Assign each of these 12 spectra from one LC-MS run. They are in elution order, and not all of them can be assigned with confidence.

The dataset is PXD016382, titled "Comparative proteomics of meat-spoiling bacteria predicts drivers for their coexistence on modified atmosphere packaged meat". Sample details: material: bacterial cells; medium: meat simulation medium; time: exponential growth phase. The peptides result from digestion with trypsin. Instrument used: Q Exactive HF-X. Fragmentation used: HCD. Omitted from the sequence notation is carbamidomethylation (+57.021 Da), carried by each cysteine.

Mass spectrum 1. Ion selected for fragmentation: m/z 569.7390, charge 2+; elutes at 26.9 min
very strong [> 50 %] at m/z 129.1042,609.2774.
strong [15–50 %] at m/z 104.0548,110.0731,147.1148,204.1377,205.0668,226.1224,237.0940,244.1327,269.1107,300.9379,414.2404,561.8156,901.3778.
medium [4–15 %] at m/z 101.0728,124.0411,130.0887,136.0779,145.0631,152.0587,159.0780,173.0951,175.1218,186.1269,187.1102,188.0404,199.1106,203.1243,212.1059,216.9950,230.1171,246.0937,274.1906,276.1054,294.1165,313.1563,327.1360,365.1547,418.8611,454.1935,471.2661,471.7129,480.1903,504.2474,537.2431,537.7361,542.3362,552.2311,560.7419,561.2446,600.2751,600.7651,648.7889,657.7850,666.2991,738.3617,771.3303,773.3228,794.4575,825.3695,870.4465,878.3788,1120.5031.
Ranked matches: none found

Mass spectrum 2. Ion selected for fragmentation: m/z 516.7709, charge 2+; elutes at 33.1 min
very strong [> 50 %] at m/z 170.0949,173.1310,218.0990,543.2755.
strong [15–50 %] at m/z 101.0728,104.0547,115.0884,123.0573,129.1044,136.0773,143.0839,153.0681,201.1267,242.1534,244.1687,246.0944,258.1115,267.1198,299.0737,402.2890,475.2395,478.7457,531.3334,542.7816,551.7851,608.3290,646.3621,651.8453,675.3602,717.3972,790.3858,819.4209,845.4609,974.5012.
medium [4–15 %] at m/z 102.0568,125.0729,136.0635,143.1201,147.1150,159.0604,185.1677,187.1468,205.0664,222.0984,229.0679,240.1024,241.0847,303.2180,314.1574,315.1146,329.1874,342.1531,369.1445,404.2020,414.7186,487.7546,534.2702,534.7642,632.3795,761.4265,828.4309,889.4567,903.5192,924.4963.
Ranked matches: unidentified

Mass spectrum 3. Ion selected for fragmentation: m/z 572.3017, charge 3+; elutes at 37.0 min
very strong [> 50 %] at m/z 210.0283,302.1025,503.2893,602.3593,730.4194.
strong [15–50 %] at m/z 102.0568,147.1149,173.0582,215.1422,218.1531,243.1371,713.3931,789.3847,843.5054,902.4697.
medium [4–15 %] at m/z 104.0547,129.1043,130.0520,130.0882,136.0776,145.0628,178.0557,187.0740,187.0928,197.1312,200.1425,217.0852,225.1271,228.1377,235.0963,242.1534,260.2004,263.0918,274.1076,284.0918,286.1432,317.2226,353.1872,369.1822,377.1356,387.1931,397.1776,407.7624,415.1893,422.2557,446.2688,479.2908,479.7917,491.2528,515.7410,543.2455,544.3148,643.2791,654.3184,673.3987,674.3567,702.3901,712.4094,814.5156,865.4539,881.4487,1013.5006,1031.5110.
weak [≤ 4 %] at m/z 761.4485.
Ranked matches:
#1 KLAAYSTDYENQIAK	likely, 75%
#2 another sequence or form	unlikely, 25%
Annotated peaks: 102.0568 [imm E], 129.1043 [y1-H2O], 130.0882 [y1-NH3], 136.0776 [imm Y], 147.1149 [y1], 200.1425 [y2-H2O], 218.1531 [y2], 702.3901 [y6], 865.4539 [y7], 1013.5006 [b9]
Looks chimeric with: MMNIYSEQK (2+), giving 263.0918 [b2], 377.1356 [b3], 491.2528 [y4], 654.3184 [y5], 881.4487 [y7]

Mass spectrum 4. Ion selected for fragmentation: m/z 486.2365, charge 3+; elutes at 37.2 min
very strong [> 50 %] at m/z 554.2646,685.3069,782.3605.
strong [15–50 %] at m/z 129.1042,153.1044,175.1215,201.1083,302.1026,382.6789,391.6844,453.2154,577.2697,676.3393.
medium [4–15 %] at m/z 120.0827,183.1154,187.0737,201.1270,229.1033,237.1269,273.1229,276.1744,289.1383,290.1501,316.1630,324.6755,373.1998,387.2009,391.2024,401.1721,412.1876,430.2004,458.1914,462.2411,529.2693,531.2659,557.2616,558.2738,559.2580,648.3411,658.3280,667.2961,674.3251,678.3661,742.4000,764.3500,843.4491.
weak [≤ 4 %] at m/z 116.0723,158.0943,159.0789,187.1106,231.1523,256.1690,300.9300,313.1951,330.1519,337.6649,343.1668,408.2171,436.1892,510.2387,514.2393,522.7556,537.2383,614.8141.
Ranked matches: none found

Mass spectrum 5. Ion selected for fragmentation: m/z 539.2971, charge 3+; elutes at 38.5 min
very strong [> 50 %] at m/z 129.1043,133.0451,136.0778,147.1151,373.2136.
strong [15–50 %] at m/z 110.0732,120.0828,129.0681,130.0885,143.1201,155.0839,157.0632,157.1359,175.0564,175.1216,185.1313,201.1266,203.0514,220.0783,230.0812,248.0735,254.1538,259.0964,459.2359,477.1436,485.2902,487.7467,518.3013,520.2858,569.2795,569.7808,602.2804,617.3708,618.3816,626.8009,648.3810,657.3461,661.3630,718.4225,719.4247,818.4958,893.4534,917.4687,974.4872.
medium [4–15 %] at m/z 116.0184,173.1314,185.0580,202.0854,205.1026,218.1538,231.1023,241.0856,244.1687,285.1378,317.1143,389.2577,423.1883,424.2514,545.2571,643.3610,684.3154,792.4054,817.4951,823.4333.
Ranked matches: no reliable match

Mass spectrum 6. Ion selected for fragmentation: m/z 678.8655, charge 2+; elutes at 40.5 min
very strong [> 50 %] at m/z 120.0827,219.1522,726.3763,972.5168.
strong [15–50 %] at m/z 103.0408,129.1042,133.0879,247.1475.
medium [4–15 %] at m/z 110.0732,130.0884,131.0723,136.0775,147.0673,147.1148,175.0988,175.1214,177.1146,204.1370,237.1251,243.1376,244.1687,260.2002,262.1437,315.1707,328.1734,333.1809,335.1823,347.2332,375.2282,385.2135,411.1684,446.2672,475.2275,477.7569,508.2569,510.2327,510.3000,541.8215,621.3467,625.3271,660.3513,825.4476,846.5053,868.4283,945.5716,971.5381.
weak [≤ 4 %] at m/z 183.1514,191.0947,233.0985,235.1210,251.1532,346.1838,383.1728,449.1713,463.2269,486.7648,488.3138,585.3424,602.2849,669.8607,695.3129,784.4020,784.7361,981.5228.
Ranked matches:
#1 DLRFVTDYSIK	probable, 90%
Annotated peaks: 120.0827 [imm F], 129.1042 [y1-H2O], 130.0884 [y1-NH3], 136.0775 [imm Y], 147.1148 [y1], 219.1522 [internal FV-CO], 247.1475 [internal FV], 260.2002 [y2], 347.2332 [y3], 463.2269 [internal FVTD], 477.7569 [y8-H2O²⁺], 486.7648 [y8²⁺], 510.3000 [y4], 625.3271 [y5], 669.8607 [parent-H2O²⁺], 726.3763 [y6], 825.4476 [y7], 972.5168 [y8]

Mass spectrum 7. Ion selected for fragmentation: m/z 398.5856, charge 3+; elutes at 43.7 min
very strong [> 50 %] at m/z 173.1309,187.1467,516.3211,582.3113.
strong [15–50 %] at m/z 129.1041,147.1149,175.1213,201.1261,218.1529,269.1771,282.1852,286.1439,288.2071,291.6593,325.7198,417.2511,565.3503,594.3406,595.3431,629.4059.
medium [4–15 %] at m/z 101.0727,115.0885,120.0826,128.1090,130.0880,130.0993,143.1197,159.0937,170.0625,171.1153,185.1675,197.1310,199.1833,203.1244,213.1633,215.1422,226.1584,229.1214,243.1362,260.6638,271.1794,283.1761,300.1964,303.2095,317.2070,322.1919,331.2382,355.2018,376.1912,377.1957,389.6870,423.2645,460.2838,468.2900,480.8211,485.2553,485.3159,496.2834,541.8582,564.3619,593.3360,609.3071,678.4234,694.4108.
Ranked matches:
#1 KEHILLLEAK	unlikely, 25%
#2 another sequence or form	likely, 75%
Annotated peaks: 130.0880 [y1-NH3], 147.1149 [y1], 201.1261 [y2-NH3], 218.1529 [y2], 377.1957 [b3-H2O], 460.2838 [y4]

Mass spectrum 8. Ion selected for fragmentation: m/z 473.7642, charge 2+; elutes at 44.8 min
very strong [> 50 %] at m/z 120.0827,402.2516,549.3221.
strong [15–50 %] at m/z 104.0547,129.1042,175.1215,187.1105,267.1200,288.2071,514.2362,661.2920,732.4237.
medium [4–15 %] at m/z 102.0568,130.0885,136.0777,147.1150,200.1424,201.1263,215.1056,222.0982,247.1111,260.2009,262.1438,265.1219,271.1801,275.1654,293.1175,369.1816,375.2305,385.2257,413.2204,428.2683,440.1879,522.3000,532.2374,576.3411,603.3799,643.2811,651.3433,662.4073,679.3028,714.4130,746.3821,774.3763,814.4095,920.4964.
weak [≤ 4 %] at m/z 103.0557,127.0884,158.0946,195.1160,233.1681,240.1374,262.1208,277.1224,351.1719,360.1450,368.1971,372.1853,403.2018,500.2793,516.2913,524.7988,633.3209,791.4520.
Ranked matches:
#1 DVETELLK	likely, 70%
#2 another sequence or form	unlikely, 30%
Annotated peaks: 102.0568 [imm E], 129.1042 [y1-H2O], 130.0885 [y1-NH3], 147.1150 [y1], 187.1105 [a2], 215.1056 [b2], 260.2009 [y2], 603.3799 [y5], 714.4130 [y6-H2O], 732.4237 [y6]
Looks chimeric with: MYEFLDK (2+), giving 262.1438 [y2], 375.2305 [y3], 522.3000 [y4], 651.3433 [y5], 814.4095 [y6]

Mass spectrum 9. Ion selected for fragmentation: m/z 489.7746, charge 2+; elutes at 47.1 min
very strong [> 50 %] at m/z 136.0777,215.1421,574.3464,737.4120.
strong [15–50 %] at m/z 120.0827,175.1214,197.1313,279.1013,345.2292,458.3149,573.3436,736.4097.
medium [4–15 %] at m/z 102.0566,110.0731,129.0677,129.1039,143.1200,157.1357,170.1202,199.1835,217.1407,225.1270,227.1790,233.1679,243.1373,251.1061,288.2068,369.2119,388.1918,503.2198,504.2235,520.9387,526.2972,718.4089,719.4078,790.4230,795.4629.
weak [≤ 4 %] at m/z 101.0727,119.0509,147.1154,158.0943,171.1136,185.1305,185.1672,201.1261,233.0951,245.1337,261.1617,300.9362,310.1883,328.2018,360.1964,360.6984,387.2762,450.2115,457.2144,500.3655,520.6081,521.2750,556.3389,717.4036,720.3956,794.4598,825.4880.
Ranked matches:
#1 EIYDLGIR	confident, 99%
Annotated peaks: 102.0566 [a1], 136.0777 [imm Y], 143.1200 [internal LG-CO], 158.0943 [y1-NH3], 171.1136 [internal LG], 175.1214 [y1], 215.1421 [a2], 225.1270 [b2-H2O], 243.1373 [b2], 251.1061 [internal YD-CO], 279.1013 [internal YD], 288.2068 [y2], 328.2018 [y3-NH3], 345.2292 [y3], 360.1964 [y6-NH3²⁺], 388.1918 [b3-H2O], 458.3149 [y4], 503.2198 [b4-H2O], 573.3436 [y5], 736.4097 [y6]

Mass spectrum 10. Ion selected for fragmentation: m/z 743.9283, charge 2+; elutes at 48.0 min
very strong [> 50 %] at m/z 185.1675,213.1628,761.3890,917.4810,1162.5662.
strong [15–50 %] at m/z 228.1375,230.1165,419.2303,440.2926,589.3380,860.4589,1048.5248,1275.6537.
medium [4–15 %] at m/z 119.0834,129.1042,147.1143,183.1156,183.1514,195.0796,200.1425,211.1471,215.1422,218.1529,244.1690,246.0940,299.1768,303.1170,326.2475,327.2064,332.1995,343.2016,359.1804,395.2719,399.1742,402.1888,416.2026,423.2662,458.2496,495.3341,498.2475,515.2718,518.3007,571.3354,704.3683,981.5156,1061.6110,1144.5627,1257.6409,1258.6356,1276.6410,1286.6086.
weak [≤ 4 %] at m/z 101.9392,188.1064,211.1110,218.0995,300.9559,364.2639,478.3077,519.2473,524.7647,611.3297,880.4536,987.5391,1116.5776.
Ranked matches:
#1 VGAVISPGSEMLKAK	unlikely, 25%
#2 NTPIYLVNTQVPK	unlikely, 15%
#3 another sequence or form	possible, 60%
The fragments do not clearly separate these candidates.
Annotated peaks, taking the likeliest candidate: 129.1042 [a2], 147.1143 [y1], 200.1425 [a3], 218.1529 [y2], 228.1375 [b3], 327.2064 [b4], 440.2926 [b5]
Looks chimeric with: IVINMGVGDAVSNAK (2+), giving 213.1628 [b2], 326.2475 [b3], 332.1995 [y3], 419.2303 [y4], 518.3007 [y5], 571.3354 [b5], 589.3380 [y6], 704.3683 [y7], 761.3890 [y8], 860.4589 [y9], 917.4810 [y10], 1048.5248 [y11], 1162.5662 [y12], 1275.6537 [y13]

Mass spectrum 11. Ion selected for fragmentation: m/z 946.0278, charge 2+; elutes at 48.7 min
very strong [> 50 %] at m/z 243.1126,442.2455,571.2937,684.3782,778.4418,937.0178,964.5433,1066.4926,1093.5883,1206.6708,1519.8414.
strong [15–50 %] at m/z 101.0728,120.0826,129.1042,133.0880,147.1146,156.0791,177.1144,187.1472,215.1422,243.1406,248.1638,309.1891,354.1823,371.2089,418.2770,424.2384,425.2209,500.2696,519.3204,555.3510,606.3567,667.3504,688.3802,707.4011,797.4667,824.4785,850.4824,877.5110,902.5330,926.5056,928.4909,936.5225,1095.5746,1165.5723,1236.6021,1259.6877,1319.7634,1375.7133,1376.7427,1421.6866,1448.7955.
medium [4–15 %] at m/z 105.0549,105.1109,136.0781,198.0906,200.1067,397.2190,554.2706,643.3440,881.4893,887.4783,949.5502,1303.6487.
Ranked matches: not identified

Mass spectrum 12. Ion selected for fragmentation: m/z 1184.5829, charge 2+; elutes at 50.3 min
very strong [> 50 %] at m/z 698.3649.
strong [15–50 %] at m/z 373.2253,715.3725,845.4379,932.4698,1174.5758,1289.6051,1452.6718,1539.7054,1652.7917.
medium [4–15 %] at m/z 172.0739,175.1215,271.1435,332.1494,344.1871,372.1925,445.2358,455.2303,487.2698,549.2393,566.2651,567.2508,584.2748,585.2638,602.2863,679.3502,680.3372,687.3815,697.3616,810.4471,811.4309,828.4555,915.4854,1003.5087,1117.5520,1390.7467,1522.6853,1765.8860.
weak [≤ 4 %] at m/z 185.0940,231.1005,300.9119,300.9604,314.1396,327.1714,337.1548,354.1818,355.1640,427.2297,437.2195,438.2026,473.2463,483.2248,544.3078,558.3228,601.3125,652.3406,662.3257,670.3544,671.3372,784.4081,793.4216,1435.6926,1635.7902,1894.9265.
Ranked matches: no confident match